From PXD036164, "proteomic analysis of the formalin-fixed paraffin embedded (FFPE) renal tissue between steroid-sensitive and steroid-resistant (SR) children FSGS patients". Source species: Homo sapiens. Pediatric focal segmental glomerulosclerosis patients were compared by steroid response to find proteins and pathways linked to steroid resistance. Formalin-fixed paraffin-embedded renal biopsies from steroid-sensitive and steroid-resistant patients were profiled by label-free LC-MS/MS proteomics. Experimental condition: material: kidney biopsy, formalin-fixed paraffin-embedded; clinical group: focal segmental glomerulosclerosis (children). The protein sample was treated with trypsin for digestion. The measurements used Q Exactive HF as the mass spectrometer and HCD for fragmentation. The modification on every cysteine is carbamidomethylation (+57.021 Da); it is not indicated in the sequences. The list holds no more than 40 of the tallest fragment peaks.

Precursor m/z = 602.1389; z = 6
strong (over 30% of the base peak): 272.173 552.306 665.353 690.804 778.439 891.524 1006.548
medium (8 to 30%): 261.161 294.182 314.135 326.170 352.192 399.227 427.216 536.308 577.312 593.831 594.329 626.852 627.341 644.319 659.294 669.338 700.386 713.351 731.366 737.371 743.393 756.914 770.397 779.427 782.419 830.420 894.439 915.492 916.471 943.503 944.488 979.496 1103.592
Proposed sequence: TIHMTFVPDEEVGGHQGMELFVQRPEFHALR (confidence 0.90)
PTMs: none
Theoretical neutral mass: 3606.7500 Da
Precursor error: +11.0 ppm
Bond coverage: 10 of 30
From protein: Aminoacylase-1 (ACY1, Q03154)
Taxon: Homo sapiens
Order taken from the database: T1-H3, M4-F6, D9-H15, G17-E19, Q23-R31
Explained peaks: 915.492 [y(15) 2+], 700.386 [y(11) 2+], 731.366 [b(6)], 626.852 [y(10) 2+], 713.351 [b(6)-H2O], 894.439 [y(23) 3+], 352.192 [b(3)], 830.420 [b(7)], 577.312 [y(9) 2+], 756.914 [y(12) 2+], 979.496 [y(16) 2+]